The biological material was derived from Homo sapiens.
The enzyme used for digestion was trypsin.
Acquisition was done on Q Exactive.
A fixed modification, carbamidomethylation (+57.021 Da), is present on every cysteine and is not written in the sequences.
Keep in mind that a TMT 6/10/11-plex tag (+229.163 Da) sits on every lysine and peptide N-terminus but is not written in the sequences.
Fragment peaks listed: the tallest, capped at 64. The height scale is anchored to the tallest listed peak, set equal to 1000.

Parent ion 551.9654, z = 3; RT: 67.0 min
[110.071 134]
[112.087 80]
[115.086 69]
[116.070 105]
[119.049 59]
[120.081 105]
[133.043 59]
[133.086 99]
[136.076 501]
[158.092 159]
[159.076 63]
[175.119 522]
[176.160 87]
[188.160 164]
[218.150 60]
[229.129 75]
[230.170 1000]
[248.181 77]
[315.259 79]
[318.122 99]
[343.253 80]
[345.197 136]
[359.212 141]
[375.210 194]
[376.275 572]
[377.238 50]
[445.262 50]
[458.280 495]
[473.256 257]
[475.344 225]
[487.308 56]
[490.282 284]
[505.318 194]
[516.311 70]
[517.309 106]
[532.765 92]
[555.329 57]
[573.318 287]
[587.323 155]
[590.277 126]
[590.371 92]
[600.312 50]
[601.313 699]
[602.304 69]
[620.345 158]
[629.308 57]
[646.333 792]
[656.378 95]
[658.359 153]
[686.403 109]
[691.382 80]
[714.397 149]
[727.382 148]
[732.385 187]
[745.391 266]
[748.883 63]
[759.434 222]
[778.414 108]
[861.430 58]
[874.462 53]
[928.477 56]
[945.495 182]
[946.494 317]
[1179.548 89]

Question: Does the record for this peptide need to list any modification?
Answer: Modifications to report: none.

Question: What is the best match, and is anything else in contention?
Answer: FRTDEADDVK
Match confidence: 99%

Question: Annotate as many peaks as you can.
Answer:
112.09 → imm(R-NH3)
120.08 → imm(F)
230.17 → tag ion
375.21 → b4 2+
376.28 → y1
377.24 → b1
475.34 → y2
516.31 → b2-NH3
532.77 → b7 2+
590.28 → b8 2+
590.37 → y3
732.39 → b4-NH3
861.43 → b5-NH3
1179.55 → b8